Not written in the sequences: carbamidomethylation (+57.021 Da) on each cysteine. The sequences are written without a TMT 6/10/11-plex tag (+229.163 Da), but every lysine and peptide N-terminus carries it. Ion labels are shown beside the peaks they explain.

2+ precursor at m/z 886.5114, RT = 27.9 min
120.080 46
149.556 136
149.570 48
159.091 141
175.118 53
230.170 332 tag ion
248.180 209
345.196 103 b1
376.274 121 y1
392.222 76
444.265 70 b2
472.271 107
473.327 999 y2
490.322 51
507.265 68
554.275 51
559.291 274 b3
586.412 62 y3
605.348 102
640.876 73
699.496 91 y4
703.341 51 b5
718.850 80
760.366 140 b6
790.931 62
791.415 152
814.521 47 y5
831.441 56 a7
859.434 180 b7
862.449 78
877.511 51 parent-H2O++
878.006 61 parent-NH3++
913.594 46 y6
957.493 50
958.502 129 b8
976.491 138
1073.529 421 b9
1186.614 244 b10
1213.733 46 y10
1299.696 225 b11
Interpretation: DVDGSGVVDLIPK
Reliability: firm, 99%
Modified residues: only the fixed ones | Theoretical neutral mass: 1771.0133 Da | Precursor mass error: -2.9 ppm | Intensity explained: 69% | Taxon: Chaetomium thermophilum | Neutral mass: 1771.008 Da | Stretches of unproven order: G4-S5

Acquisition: The specimen is from Thermochaetoides thermophila. The sample: strain: CGMCC 3.17990; material: mycelium; medium: CCM medium; time: 3 days growth; temperature: 30, 50 and 55 °C mixed in one TMT set; fraction: 14. Proteolysis: trypsin. Which instrument and fragmentation? Q Exactive Plus and HCD.